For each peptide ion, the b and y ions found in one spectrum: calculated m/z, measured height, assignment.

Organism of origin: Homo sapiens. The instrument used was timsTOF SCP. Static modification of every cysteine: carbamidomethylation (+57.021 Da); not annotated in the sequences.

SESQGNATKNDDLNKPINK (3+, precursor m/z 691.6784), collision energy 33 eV
```text
• (217.082,4253) <b2>
• (374.240,4180) <y3>
• (471.274,6343) <y8^2>
• (471.293,7539) <y4>
• (599.388,6938) <y5>
• (624.260,3433) <b12^2>
• (713.430,3730) <y6>
• (735.899,7314) <y13^2>
• (792.921,8506) <y14^2>
• (821.431,8882) <y15^2>
• (826.515,4104) <y7>
• (885.461,8584) <y16^2>
• (928.977,10000) <y17^2>
• (941.541,3879) <y8>
• (993.498,6118) <y18^2>
• (1017.460,1642) <b10>
• (1132.487,4478) <b11>
```

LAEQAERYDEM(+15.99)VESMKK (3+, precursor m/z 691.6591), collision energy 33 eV
```text
• (275.208,4390) <y2>
• (314.171,4209) <b3>
• (406.248,5928) <y3>
• (434.717,4253) <y7^2>
• (442.230,3350) <b4>
• (493.280,4932) <y4>
• (499.238,4480) <y8^2>
• (603.275,4841) <b10^2>
• (622.323,3711) <y5>
• (642.309,3982) <b6>
• (676.793,4661) <b11^2>
• (716.334,5249) <y11^2>
• (721.391,3801) <y6>
• (780.855,4253) <y12^2>
• (816.374,950) <y13^2>
• (834.365,3665) <b14^2>
• (868.427,2399) <y7>
• (880.403,2942) <y14^2>
• (944.924,10000) <y15^2>
• (961.474,3123) <b8>
• (980.443,6426) <y16^2>
• (997.469,3801) <y8>
• (1076.501,1041) <b9>
• (1205.543,2307) <b10>
```

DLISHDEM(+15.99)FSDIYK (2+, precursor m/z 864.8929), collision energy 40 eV
```text
• (229.118,10000) <b2>
• (310.176,5601) <y2>
• (342.202,2800) <b3>
• (423.260,6318) <y3>
• (538.287,7119) <y4>
• (566.293,3601) <b5>
• (681.320,6240) <b6>
• (810.363,8242) <b7>
• (919.423,3999) <y7>
• (957.398,2639) <b8>
• (1048.466,2240) <y8>
• (1582.673,3921) <b13>
```

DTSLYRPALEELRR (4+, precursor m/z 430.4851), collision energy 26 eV
```text
• (222.656,10000) <y3^2>
• (287.177,7705) <y4^2>
• (331.220,3589) <y2>
• (444.304,5234) <y3>
• (492.285,8999) <y8^2>
• (573.347,4470) <y4>
• (702.389,3647) <y5>
```

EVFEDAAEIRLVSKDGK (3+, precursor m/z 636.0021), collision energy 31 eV
```text
• (229.118,2183) <b2>
• (319.161,1895) <y3>
• (376.187,2710) <b3>
• (447.256,1703) <y4>
• (451.775,2854) <y8^2>
• (505.229,3381) <b4>
• (508.317,5874) <y9^2>
• (534.288,3167) <y5>
• (572.838,1870) <y10^2>
• (608.356,5874) <y11^2>
• (620.256,1991) <b5>
• (633.357,2566) <y6>
• (637.325,2542) <b11^2>
• (643.875,7939) <y12^2>
• (686.859,863) <b12^2>
• (691.293,2399) <b6>
• (701.388,4917) <y13^2>
• (746.441,1055) <y7>
• (765.910,6812) <y14^2>
• (839.444,10000) <y15^2>
• (888.978,600) <y16^2>
• (902.542,2183) <y8>
• (1015.626,432) <y9>
• (1144.668,504) <y10>
```

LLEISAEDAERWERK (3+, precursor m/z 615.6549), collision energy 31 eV
```text
• (227.175,4565) <b2>
• (356.218,5112) <b3>
• (432.257,2969) <y3>
• (469.302,4749) <b4>
• (609.797,4658) <y9^2>
• (618.336,3882) <y4>
• (645.315,3789) <y10^2>
• (688.831,5752) <y11^2>
• (745.373,7900) <y12^2>
• (809.895,10000) <y13^2>
• (866.437,2283) <y14^2>
• (871.441,411) <b8>
```

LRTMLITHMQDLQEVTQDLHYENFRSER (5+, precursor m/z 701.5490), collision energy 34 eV
```text
• (304.162,7563) <y2>
• (364.728,6875) <b6^2>
• (391.194,8438) <y3>
• (404.707,562) <y6^2>
• (483.781,6187) <b8^2>
• (502.281,5249) <b4>
• (549.302,7061) <b9^2>
• (550.760,6250) <y8^2>
• (613.331,1375) <b10^2>
• (615.365,5752) <b5>
• (619.289,10000) <y9^2>
• (670.844,7188) <b11^2>
• (675.831,7500) <y10^2>
• (727.386,6377) <b12^2>
• (728.449,5625) <b6>
• (733.345,7061) <y11^2>
• (791.416,6123) <b13^2>
• (797.374,5811) <y12^2>
• (829.496,3813) <b7>
• (847.898,4250) <y13^2>
• (855.937,6436) <b14^2>
• (897.432,5312) <y14^2>
• (905.471,5562) <b15^2>
• (961.953,6123) <y15^2>
• (1100.512,3188) <y8>
```

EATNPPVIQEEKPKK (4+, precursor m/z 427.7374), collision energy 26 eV
```text
• (372.261,2798) <y3>
• (416.178,2524) <b4>
• (443.753,4949) <y7^2>
• (500.295,4197) <y8^2>
• (500.355,4131) <y4>
• (513.230,2559) <b5>
• (549.830,3550) <y9^2>
• (598.356,10000) <y10^2>
• (629.398,3516) <y5>
• (646.882,4915) <y11^2>
• (709.352,1809) <b7>
• (758.441,2661) <y6>
• (886.499,1296) <y7>
• (950.494,3037) <b9>
• (999.583,2764) <y8>
• (1098.652,307) <y9>
```

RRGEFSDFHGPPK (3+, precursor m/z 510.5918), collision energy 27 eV
```text
• (244.166,5215) <y2>
• (341.218,6929) <y3>
• (398.240,3713) <y4>
• (498.238,5571) <b8^2>
• (566.768,5142) <b9^2>
• (595.279,10000) <b10^2>
• (848.401,5000) <b7>
• (1217.559,643) <y11>
```